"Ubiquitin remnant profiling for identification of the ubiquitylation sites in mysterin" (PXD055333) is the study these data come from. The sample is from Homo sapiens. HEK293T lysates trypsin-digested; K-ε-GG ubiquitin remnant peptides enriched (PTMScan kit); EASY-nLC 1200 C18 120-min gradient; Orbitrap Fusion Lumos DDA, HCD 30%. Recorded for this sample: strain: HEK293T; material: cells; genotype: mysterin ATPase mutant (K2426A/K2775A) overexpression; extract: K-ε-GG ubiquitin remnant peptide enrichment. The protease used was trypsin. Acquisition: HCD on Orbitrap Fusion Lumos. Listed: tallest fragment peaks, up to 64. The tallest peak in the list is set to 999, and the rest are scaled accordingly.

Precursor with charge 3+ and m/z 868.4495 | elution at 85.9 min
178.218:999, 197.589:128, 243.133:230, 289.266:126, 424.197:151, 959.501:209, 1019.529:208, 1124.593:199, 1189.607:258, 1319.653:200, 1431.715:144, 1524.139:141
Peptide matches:
- ELLMAQGLSASALEGLK[GG]TEEGSVR | low
Annotation: {"243.13": "b2", "959.50": "y18++", "1019.53": "y8", "1189.61": "y10"}